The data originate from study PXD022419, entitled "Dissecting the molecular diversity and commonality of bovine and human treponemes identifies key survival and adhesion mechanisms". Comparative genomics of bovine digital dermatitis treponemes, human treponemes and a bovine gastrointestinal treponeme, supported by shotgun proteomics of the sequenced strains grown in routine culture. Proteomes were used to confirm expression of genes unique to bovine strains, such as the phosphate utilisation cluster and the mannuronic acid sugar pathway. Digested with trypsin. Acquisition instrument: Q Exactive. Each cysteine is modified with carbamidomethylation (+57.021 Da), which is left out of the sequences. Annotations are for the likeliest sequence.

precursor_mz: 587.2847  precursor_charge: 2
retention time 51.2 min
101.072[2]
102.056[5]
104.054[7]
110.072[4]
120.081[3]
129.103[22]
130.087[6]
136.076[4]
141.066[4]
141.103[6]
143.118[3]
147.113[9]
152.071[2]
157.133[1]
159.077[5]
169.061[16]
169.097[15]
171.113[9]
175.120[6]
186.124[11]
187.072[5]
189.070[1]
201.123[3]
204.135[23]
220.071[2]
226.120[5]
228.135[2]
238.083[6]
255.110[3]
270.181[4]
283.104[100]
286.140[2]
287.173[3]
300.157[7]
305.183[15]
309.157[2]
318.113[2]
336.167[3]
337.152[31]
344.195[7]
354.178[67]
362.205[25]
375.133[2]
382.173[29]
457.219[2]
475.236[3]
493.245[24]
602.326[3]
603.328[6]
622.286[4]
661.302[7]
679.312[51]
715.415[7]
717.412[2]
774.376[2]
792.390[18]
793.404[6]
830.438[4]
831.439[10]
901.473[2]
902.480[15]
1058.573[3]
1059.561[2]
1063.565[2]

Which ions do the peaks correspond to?
283.10 b3; 354.18 a4; 679.31 y7; 382.17 b4; 362.21 y4; 493.25 y5; 204.14 y2; 129.10 y1-H2O; 792.39 y8; 169.06 b2; 305.18 y3; 186.12 y2-H2O; 147.11 y1; 661.30 y7-H2O; 300.16 internal LGE; 104.05 imm M; 344.20 y4-H2O; 130.09 y1-NH3; 187.07 internal GE; 102.06 imm E; 159.08 internal GT; 141.07 a2; 622.29 y6; 475.24 y5-H2O; 255.11 a3; 287.17 y3-H2O; 318.11 internal GEM; 774.38 y8-H2O; 101.07 imm Q; 375.13 internal GEMG; 189.07 internal MG

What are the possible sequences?
1. [-17.0265]-QGNVLGEMGTGK | 0.99
Probable co-eluting peptide: LGVADIAEQVR (2+, m/z 585.83): 171.11 b2; 175.12 y1; 270.18 b3; 602.33 y5; 715.42 y6; 830.44 y7; 901.47 y8